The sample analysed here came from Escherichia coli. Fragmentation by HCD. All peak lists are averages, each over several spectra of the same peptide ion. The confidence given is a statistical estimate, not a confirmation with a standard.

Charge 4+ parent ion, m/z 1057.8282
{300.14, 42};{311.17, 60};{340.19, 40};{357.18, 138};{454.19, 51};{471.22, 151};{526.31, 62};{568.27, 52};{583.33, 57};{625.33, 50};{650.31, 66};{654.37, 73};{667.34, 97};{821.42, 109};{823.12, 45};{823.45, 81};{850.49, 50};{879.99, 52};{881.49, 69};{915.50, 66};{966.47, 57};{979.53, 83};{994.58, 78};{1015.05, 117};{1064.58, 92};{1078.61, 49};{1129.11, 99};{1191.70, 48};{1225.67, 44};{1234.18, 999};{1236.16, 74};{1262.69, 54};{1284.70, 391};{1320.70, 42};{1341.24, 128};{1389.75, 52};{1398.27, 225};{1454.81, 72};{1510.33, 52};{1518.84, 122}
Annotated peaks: y17++ = 879.99, y18++ +A = 915.50, y19++ +Q = 979.53, y20++ +A = 1015.05, y21++ +V = 1064.58, y22++ +E = 1129.11, y24++ +PI = 1234.18, y24+++ = 823.12, y25++ +T = 1284.70, y26++ +L = 1341.24, y27++ +N = 1398.27, y28++ +L = 1454.81, y30++ +GA = 1518.84, b3 +DQL = 357.18, b4 +N = 471.22, b5 +P = 568.27, b6 +V = 667.34, b9 +PAM = 966.47, b13 = 1320.70, y24-NH3++ = 1225.67, y27-NH3++ = 1389.75, y30-NH3++ = 1510.33, b4-NH3 = 454.19, b6-NH3 = 650.31, int PAM = 300.14, int NPV = 311.17, int PIE = 340.19, int PAMLL = 526.31, int PAMLLG = 583.33, y24+++ 13C = 823.45
Proposed sequence: DQLNPVPAMLLGALNLTPIEVAQAFQTIASGGNRAPLSALR 0.90
Elemental formula: C187H311N53O56S | Calculated mass: 4227.2838 Da | Matched intensity: 85% | Stretches of unproven order: D1-L3, P7-M9, G12-A13, P18-I19, F25-R41